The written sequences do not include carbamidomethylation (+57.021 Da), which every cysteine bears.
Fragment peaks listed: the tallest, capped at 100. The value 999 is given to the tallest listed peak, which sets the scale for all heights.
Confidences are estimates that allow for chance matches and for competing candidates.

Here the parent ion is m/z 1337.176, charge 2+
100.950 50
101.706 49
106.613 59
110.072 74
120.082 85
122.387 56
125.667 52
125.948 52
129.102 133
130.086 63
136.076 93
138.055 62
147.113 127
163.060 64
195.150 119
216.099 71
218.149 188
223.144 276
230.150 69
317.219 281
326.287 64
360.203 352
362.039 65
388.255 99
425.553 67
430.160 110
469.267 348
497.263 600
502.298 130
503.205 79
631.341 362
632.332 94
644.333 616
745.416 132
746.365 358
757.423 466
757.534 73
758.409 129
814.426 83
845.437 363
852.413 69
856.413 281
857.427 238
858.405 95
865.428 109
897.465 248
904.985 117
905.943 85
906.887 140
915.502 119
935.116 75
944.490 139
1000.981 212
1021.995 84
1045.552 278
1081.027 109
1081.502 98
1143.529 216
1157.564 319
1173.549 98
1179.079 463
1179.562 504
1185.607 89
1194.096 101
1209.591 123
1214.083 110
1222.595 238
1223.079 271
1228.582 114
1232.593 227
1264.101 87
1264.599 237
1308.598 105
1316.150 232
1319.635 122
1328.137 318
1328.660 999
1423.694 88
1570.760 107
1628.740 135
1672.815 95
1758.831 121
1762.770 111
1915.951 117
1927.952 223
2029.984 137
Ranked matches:
#1 PIHHFLGISTFSQYTVVDENAVAK: 0.90
Modified residues: none
Cleavages seen: 15 of 23
Protein's organism: Homo sapiens
Precursor neutral mass: 2672.337 Da
Order taken from the database: P1-F5, G7-I8, S9-T10, S12-Y14
Annotated peaks: {"110.072": "H immonium", "120.082": "F immonium", "129.102": "y1-H2O", "130.086": "y1-NH3", "136.076": "Y immonium", "147.113": "y1", "218.149": "y2", "317.219": "y3", "388.255": "y4", "502.298": "y5", "631.341": "y6", "632.332": "b5", "745.416": "b6", "746.365": "y7", "845.437": "y8", "865.428": "b15(2+)", "915.502": "b8", "944.490": "y9", "1045.552": "y10", "1179.079": "b21(2+)", "1319.635": "y12-NH3", "1328.660": "precursor-NH3(2+)", "1423.694": "y13", "1570.760": "y14", "1758.831": "y16"}

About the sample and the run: Species sampled: Homo sapiens. Peptides were produced with trypsin as the protease. Which fragmentation method? HCD.